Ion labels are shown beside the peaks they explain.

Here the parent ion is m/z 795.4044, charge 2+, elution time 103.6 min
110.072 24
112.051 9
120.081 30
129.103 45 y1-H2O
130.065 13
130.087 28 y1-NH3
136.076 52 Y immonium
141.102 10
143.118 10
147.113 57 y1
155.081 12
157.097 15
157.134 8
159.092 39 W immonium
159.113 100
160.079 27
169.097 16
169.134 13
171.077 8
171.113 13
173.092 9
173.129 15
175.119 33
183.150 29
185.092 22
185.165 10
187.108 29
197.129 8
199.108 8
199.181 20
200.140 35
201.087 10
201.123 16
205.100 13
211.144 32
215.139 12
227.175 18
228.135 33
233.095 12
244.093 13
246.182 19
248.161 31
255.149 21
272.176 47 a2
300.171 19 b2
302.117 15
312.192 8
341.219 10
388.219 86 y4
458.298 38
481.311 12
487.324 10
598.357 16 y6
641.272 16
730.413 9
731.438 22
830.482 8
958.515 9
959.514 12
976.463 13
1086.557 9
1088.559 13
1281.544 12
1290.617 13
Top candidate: WLAEQSNYPIPGSK (probable)
Modified residues: none | Elemental formula: C73H108N18O22 | Cleavages seen: 4 of 13 | From protein: rRNA biogenesis protein RRP5 (let-716, Q18038) | Observed mass: 1588.794 Da

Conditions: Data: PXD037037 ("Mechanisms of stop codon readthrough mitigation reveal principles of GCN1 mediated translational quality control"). The study's record names Caenorhabditis elegans and Homo sapiens. The peptides come from proteins digested with trypsin. Fragmentation: HCD; instrument: Q Exactive HF.